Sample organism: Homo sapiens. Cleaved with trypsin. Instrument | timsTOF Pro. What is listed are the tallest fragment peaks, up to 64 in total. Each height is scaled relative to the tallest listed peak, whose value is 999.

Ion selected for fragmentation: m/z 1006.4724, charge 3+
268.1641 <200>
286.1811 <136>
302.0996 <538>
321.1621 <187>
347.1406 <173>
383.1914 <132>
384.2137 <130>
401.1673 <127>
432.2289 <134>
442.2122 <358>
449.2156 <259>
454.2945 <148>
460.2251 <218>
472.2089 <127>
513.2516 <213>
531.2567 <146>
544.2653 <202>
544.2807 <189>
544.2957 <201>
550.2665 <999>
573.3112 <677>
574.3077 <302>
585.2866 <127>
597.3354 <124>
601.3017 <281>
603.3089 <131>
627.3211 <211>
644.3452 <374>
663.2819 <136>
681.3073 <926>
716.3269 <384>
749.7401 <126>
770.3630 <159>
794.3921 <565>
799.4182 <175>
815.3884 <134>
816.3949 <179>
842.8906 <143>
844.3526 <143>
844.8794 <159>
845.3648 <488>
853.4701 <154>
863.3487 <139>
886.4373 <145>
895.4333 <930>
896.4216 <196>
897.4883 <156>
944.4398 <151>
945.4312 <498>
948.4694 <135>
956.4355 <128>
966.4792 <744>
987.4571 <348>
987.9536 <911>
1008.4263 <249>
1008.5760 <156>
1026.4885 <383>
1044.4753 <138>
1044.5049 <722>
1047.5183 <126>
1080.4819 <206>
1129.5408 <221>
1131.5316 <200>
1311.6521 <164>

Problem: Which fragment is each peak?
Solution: {"321.16": "y2 +C[Propionamide]K", "449.22": "y3 +Q", "550.27": "y4 +T", "681.31": "y5 +M", "794.39": "y6 +L", "895.43": "y7 +T", "966.48": "y8 +A", "1129.54": "y9 +Y", "987.46": "y17++", "347.14": "b3 +MNT", "460.23": "b4 +L", "573.31": "b5 +L", "644.35": "b6 +A", "816.39": "b8 +N[Deamidated]G", "945.43": "b9 +E", "1044.50": "b10 +V", "1311.65": "b13 +PGL", "948.47": "y8-H2O", "844.88": "y14-H2O++", "845.36": "y14-NH3++", "442.21": "b4-H2O", "627.32": "b6-NH3", "1026.49": "b10-H2O", "432.23": "a4", "268.16": "int(PGL)", "302.10": "int(N[Deamidated]GE)", "383.19": "int(GEVP)", "401.17": "int(N[Deamidated]GEV)", "544.28": "int(PGLFE)", "601.30": "int(PGLFEG)"}

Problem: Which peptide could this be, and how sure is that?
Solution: MNTLLAN[Deamidated]GEVPGLFEGDEYATLMTQC[Propionamide]K, 0.95

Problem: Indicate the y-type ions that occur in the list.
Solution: y2, y3, y4, y5, y6, y7, y8, y9 and y17.

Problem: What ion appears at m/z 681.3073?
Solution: The m/z 681.3073 peak is y5, meaning the last 5 residues (MTQCK), charge 1+.

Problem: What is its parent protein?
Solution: Cytoplasmic dynein 1 heavy chain 1 (DYNC1H1, Q14204), residues 3008 to 3034.

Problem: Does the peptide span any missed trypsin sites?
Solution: No, none.